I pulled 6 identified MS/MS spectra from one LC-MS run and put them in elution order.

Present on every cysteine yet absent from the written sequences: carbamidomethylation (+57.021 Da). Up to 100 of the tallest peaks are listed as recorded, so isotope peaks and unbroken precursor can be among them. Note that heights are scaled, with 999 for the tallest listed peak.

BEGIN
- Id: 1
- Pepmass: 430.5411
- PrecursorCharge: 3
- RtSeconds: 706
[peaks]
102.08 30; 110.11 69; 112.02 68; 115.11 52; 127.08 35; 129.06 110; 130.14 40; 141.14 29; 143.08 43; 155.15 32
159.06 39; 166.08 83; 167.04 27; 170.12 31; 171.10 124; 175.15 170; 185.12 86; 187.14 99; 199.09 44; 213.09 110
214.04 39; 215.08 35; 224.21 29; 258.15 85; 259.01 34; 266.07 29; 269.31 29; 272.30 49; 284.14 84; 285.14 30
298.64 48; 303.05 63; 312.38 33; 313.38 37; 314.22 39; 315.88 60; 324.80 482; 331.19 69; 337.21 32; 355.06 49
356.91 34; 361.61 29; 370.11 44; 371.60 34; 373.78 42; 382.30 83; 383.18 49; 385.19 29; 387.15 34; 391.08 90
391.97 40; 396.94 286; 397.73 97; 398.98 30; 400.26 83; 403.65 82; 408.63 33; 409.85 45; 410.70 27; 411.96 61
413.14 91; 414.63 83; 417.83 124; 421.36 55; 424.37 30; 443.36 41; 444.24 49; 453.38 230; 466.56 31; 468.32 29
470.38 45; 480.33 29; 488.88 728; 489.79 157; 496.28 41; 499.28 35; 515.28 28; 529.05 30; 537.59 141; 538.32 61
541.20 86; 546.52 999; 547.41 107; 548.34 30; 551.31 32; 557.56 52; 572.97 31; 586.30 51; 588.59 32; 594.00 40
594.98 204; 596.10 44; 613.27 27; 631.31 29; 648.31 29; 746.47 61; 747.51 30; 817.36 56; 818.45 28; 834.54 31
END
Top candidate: TPDAAADSTERR
ID confidence: firm
Runners-up: nothing close
Modifications: none; Molecular formula: C50H84N18O22; Explained intensity: 47%; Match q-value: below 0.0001; Neutral mass: 1288.601 Da; Residues the ladder does not order: S8-E10
Peak assignments: {"166.08": "y2 2+", "171.10": "a2", "175.15": "y1", "199.09": "b2", "324.80": "y5 2+", "331.19": "y2", "382.30": "y6 2+", "385.19": "b4", "396.94": "y11 3+", "417.83": "y7 2+", "453.38": "y8 2+", "488.88": "y9 2+", "546.52": "y10 2+", "594.98": "y11 2+", "648.31": "y5", "834.54": "y7"}

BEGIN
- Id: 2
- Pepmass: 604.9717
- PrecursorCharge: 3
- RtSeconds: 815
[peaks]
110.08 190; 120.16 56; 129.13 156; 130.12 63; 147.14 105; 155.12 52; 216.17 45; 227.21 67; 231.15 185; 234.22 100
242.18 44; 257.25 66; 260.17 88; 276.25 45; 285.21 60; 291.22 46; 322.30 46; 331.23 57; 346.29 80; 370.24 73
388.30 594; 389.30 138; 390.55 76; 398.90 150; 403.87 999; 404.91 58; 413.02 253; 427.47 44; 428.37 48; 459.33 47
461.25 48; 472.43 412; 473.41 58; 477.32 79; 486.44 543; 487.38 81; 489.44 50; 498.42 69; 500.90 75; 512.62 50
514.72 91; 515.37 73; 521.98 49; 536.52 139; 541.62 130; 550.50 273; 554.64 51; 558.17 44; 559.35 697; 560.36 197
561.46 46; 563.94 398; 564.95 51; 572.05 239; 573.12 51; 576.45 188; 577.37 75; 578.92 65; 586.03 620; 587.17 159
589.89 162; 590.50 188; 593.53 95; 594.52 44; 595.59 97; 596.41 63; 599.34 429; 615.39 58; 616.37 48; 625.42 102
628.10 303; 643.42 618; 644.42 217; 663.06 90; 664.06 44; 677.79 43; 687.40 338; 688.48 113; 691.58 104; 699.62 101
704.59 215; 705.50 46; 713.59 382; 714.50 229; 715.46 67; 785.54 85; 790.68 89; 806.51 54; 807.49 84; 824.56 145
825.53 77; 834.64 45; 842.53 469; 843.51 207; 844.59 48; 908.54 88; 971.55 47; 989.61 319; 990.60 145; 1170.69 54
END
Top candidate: SREADKHFGAAPGTPGSK
ID confidence: firm
Runners-up: nothing close
Modifications: none; Molecular formula: C77H121N25O26; Explained intensity: 60%; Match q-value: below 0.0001; Neutral mass: 1811.893 Da; Residues the ladder does not order: S1-D5, P12-G13
Peak assignments: {"110.08": "immonium H", "120.16": "immonium F", "129.13": "y1-H2O", "147.14": "y1", "227.21": "b2-NH3", "234.22": "y2", "291.22": "y3", "322.30": "y7 2+", "388.30": "y4", "389.30": "y4 isotope", "486.44": "b8 2+", "489.44": "y5", "514.72": "b9 2+", "550.50": "b10 2+", "559.35": "b5", "560.36": "b5 isotope", "563.94": "y12 2+", "586.03": "b11 2+", "599.34": "prec-H2O 3+", "625.42": "y7-H2O or b12-H2O 2+", "628.10": "y13 2+", "643.42": "y7", "644.42": "y7 isotope", "663.06": "b13 2+", "687.40": "b6", "688.48": "b6 isotope", "704.59": "b14-H2O 2+", "713.59": "b14 2+", "714.50": "y8", "715.46": "y8 isotope", "785.54": "y9", "790.68": "b16 2+", "806.51": "b7-H2O", "807.49": "b7-NH3", "824.56": "b7 or y10-H2O", "842.53": "y10", "843.51": "y10 isotope", "971.55": "b8", "989.61": "y11", "990.60": "y11 isotope", "1170.69": "b11"}

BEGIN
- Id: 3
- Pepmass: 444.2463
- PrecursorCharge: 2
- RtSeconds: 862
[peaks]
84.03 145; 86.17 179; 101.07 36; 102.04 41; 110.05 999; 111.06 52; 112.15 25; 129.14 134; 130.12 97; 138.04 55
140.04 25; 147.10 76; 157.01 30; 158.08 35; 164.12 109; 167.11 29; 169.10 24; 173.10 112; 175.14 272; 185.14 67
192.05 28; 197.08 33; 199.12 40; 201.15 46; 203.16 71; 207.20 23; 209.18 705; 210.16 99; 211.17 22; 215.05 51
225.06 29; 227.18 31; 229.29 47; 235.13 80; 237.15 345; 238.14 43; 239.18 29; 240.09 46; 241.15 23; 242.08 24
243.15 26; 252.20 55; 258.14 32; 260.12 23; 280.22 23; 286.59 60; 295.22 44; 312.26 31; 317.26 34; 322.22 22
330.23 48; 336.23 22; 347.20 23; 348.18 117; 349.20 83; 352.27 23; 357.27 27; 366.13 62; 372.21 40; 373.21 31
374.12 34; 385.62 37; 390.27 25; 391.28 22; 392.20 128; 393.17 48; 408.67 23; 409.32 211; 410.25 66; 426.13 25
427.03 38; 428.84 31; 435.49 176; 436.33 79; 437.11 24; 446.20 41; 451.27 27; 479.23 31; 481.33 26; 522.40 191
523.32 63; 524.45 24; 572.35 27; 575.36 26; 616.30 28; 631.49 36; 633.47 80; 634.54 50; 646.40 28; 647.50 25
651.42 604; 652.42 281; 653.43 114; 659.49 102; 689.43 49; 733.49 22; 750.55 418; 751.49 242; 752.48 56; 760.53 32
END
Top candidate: HVELPHR
ID confidence: firm
Runners-up: nothing close
Modifications: none; Molecular formula: C39H62N14O10; Explained intensity: 48%; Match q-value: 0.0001; Neutral mass: 886.478 Da; Residues the ladder does not order: none
Peak assignments: {"86.17": "immonium L/I", "175.14": "y1", "209.18": "a2", "237.15": "b2", "295.22": "y2-NH3", "312.26": "y2", "348.18": "b3-H2O", "392.20": "y3-NH3", "393.17": "y3-NH3 isotope", "409.32": "y3", "410.25": "y3 isotope", "435.49": "prec-H2O 2+", "479.23": "b4", "522.40": "y4", "523.32": "y4 isotope", "633.47": "y5-H2O", "651.42": "y5", "652.42": "y5 isotope", "733.49": "y6-NH3", "750.55": "y6", "751.49": "y6 isotope"}

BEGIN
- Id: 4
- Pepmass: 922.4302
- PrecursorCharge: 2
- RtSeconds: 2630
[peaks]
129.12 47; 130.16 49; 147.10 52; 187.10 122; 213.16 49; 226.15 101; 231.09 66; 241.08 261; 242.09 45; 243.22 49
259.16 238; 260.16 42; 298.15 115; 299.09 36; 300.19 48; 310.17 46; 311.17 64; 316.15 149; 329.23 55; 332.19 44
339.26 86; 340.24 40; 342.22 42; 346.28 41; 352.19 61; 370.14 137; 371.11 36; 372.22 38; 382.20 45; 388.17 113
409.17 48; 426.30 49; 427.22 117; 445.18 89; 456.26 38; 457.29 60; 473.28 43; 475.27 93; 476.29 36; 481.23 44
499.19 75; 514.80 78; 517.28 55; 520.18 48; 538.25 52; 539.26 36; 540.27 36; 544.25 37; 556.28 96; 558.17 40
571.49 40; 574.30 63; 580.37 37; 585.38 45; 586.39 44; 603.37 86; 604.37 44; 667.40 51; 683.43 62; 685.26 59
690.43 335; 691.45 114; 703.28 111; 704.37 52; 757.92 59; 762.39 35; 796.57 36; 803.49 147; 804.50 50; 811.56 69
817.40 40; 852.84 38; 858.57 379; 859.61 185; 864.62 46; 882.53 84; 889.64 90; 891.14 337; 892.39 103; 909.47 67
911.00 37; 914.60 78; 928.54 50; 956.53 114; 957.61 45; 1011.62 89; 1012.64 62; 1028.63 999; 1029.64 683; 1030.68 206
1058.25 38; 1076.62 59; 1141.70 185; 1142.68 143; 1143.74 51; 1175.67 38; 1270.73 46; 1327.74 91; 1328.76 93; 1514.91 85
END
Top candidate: EEEEGELPQISQEQAK
ID confidence: firm
Runners-up: nothing close
Modifications: none; Molecular formula: C76H122N20O33; Explained intensity: 53%; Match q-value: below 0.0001; Neutral mass: 1842.846 Da; Residues the ladder does not order: P8-Q9, Q14-A15
Peak assignments: {"129.12": "y1-H2O", "130.16": "y1-NH3", "147.10": "y1", "231.09": "a2", "241.08": "b2-H2O", "259.16": "b2", "329.23": "y3-NH3", "346.28": "y3", "370.14": "b3-H2O", "371.11": "b3-H2O isotope", "388.17": "b3", "475.27": "y4", "476.29": "y4 isotope", "499.19": "b4-H2O", "514.80": "y9 2+", "517.28": "b4", "556.28": "b5-H2O", "571.49": "y10 2+", "574.30": "b5", "585.38": "y5-H2O", "603.37": "y5", "604.37": "y5 isotope", "685.26": "b6-H2O", "690.43": "y6", "691.45": "y6 isotope", "703.28": "b6", "704.37": "b6 isotope", "803.49": "y7", "804.50": "y7 isotope", "1011.62": "y9-NH3", "1012.64": "y9-NH3 isotope", "1028.63": "y9", "1029.64": "y9 isotope", "1141.70": "y10", "1142.68": "y10 isotope", "1270.73": "y11", "1327.74": "y12", "1328.76": "y12 isotope"}

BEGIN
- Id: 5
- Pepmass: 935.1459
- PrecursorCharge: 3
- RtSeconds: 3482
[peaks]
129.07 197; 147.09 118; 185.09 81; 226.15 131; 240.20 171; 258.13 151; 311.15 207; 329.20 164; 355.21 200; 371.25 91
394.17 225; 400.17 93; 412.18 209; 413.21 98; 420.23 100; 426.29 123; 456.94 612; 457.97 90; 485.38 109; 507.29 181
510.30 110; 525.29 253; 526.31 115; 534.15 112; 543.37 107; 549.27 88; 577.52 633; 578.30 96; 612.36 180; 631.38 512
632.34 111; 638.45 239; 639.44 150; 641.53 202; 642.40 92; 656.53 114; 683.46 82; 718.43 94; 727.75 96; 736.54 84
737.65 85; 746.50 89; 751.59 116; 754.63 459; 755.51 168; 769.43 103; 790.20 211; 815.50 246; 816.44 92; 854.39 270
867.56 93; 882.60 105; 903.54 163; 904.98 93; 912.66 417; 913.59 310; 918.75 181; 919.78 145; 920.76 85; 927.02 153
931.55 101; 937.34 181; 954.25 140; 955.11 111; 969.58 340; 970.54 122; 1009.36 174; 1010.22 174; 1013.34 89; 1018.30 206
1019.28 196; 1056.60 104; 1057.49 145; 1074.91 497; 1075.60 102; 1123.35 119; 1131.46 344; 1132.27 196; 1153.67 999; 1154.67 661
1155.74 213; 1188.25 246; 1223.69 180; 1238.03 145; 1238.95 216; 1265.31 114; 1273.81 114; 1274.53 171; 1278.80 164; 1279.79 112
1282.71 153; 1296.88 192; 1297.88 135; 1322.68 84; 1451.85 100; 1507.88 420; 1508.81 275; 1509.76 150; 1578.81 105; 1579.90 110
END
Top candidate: EQATLLLQAEKAPQEPSGPPSPGGGTSR
ID confidence: firm
Runners-up: nothing close
Modifications: none; Molecular formula: C119H195N35O43; Explained intensity: 53%; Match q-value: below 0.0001; Neutral mass: 2802.416 Da; Residues the ladder does not order: E1-Q2, T4-L5, E10-K11, P13-Q14, P22-G24, G25-R28
Peak assignments: {"240.20": "b2-H2O", "258.13": "b2", "329.20": "b3", "420.23": "y4", "456.94": "y10 2+", "543.37": "b5", "577.52": "y13 2+", "631.38": "y7", "632.34": "y7 isotope", "638.45": "b6-H2O", "656.53": "b6", "718.43": "y8", "754.63": "y16 2+", "790.20": "y17 2+", "815.50": "y9", "816.44": "y9 isotope", "912.66": "y10", "913.59": "y10 isotope", "918.75": "y19 2+", "954.25": "y20 2+", "969.58": "y11", "970.54": "y11 isotope", "1018.30": "y21 2+", "1056.60": "y12", "1074.91": "y22 2+", "1131.46": "y23 2+", "1153.67": "y13", "1154.67": "y13 isotope", "1273.81": "y26 2+", "1278.80": "b12-H2O", "1282.71": "y14", "1296.88": "b12", "1297.88": "b12 isotope", "1507.88": "y16", "1508.81": "y16 isotope", "1578.81": "y17", "1579.90": "y17 isotope"}

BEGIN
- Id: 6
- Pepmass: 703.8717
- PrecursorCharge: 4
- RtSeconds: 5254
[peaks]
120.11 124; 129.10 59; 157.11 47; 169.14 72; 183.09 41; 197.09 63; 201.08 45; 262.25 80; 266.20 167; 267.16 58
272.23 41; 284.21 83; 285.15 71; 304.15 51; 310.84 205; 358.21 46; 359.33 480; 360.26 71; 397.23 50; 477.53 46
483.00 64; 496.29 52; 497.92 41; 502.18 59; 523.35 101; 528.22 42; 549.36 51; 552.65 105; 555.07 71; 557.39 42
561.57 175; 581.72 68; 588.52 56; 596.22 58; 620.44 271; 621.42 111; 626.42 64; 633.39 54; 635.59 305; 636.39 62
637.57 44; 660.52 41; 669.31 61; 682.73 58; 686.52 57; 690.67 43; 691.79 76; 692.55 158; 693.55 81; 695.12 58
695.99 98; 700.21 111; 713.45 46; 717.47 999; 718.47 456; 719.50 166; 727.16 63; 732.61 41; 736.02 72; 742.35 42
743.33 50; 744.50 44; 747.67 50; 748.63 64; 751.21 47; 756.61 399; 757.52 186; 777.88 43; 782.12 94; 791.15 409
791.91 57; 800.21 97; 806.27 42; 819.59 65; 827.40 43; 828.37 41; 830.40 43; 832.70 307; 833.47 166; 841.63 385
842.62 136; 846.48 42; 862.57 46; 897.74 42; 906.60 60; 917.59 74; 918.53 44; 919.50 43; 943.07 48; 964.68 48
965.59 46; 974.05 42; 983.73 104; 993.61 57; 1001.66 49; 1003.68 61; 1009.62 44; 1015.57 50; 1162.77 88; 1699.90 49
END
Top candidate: EAAHLRDLSEFLESTPVSLPPPPGPR
ID confidence: firm
Runners-up: nothing close
Modifications: none; Molecular formula: C126H198N34O39; Explained intensity: 46%; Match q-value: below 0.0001; Neutral mass: 2811.458 Da; Residues the ladder does not order: E1-A2, A3-L8, E10-F11, L12-E13, P16-V17, P22-R26
Peak assignments: {"120.11": "immonium F", "157.11": "y1-H2O", "183.09": "b2-H2O", "201.08": "b2", "310.84": "y6 2+", "359.33": "y7 2+", "523.35": "y5", "620.44": "y6", "621.42": "y6 isotope", "635.59": "b11 2+", "717.47": "y7", "718.47": "y7 isotope", "756.61": "b13 2+", "791.15": "b14-H2O 2+", "800.21": "b14 2+", "830.40": "y8", "841.63": "b15-H2O 2+", "906.60": "b8", "917.59": "y9", "918.53": "y9 isotope", "993.61": "b9", "1699.90": "b15"}

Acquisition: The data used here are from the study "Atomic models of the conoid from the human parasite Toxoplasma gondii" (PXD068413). Species: Toxoplasma gondii. Digestion was done with trypsin. The mass spectrometer used for acquisition was Orbitrap Eclipse. Fragment m/z values are accurate only to about 0.5.